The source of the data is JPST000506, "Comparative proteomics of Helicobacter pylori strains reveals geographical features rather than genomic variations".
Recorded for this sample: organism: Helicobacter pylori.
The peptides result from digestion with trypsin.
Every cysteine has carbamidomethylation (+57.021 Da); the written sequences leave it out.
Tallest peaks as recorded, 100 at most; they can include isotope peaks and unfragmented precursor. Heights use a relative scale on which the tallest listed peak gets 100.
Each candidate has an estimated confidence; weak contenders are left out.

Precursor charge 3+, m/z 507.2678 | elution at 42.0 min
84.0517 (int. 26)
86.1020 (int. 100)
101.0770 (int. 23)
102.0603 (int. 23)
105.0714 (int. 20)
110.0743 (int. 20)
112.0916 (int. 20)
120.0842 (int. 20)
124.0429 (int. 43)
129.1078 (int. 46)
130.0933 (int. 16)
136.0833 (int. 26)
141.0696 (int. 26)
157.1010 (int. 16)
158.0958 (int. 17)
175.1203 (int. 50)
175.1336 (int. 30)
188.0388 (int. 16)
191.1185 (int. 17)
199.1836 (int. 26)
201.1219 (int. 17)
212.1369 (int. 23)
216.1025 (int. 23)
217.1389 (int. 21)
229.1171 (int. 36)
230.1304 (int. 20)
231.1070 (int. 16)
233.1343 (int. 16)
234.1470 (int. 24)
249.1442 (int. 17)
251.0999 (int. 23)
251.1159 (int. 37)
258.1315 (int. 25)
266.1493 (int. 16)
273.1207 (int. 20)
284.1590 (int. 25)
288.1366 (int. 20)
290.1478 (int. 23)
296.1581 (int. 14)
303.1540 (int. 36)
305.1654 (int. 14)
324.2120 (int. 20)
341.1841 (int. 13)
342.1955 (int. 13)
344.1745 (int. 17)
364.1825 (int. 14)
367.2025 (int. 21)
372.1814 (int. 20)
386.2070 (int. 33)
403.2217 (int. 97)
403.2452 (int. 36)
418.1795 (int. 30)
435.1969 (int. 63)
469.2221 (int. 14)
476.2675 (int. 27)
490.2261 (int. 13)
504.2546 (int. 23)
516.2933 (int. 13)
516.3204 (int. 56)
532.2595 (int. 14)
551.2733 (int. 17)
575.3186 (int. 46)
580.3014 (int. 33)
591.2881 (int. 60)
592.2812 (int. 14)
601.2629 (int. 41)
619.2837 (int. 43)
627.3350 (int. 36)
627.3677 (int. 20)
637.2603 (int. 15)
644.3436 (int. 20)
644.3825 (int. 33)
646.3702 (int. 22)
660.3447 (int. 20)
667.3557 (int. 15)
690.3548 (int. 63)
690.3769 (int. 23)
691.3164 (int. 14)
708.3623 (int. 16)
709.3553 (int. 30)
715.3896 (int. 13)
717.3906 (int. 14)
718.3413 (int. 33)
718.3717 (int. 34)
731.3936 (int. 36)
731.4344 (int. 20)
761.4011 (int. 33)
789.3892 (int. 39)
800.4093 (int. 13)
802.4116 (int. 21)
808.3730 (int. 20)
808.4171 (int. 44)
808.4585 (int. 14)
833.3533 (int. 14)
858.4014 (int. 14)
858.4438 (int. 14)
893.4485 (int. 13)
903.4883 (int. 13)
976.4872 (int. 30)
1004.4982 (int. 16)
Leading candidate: DYRPSVASQILDR (prob. 0.99)
Monoisotopic mass: 1518.7791 Da
Bond coverage: 10 of 12
Measured neutral mass: 1518.782 Da
Peaks accounted for:
y1 175.1203
y2 290.1478
y3 403.2217
y4 516.3204
y5 644.3825
y6 731.3936
y7 802.4116
b3 435.1969
b4 532.2595
b5 619.2837
b6 718.3413
b7 789.3892
b9 1004.4982
y1-NH3 158.0958
y2-NH3 273.1207
y3-NH3 386.2070
y5-NH3 627.3350
b3-NH3 418.1795
b5-H2O 601.2629
b8-H2O 858.4014
a2 251.0999
a4 504.2546
a5 591.2881
a6 690.3548
a7 761.4011
a9 976.4872
int. PSV-H2O 266.1493
int. PSV 284.1590
a5 M+1 592.2812